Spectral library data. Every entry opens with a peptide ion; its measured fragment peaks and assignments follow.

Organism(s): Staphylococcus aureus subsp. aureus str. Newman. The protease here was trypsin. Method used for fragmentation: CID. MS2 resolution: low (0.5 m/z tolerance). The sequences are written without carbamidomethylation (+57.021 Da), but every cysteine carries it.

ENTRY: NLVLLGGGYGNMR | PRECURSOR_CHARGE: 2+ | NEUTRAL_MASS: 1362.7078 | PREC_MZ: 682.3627
#m/z, I(rel), annotation
673.83, 999, parent-H2O++
811.38, 615, y8
812.43, 263, y8 M+1
1037.59, 255, y10
553.34, 255, b5
924.56, 238, y9
754.36, 217, y7
327.26, 186, b3
697.37, 165, y6
440.32, 162, b4
882.44, 150, 
477.24, 134, y4
1038.63, 134, y10 M+1
767.53, 126, 
569.00, 112, y11++
995.62, 100, 
593.32, 96, b6-NH3
925.57, 93, y9 M+1
755.45, 88, y7 M+1
665.55, 83, 
610.40, 83, b6
604.34, 78, 
887.58, 78, b9
640.50, 76, y5
830.91, 75, 
536.36, 74, b5-NH3
1136.74, 69, y11
423.25, 67, b4-NH3
650.51, 67, b7-NH3
525.49, 67, a5
554.45, 66, b5 M+1
353.20, 65, 
581.38, 64, 
1108.71, 60, 
491.33, 57, 
664.63, 55, 
831.64, 49, 
667.58, 47, b7
1137.76, 46, y11 M+1
916.14, 46, 
$$$$
Certainty: secure

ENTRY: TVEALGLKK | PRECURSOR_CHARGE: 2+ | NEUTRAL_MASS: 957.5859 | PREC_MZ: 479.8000
#m/z, I(rel), annotation
758.48, 999, y7
173.11, 383, a2
759.50, 242, y7 M+1
629.45, 226, y6
201.14, 177, b2
470.60, 171, parent-H2O++
445.30, 166, y4
370.81, 110, y7-H2O++
558.42, 108, y5
379.68, 101, y7++
429.34, 93, y8++
740.50, 85, y7-H2O
659.44, 67, 
457.95, 64, 
401.21, 63, b4
471.30, 58, 
456.95, 57, 
330.18, 55, b3
408.78, 53, 
630.43, 45, y6 M+1
684.43, 40, b7
666.38, 36, b7-H2O
453.55, 34, 
612.52, 34, y6-NH3
496.35, 32, b5-H2O
275.26, 30, y2
439.51, 29, 
461.68, 29, 
741.55, 27, 
830.47, 26, 
613.45, 25, 
147.04, 23, y1
553.39, 23, b6-H2O
559.53, 22, y5 M+1
383.23, 20, b4-H2O
174.13, 20, 
299.17, 18, 
812.48, 18, b8
446.37, 18, y4 M+1
415.22, 18, 
$$$$
Certainty: secure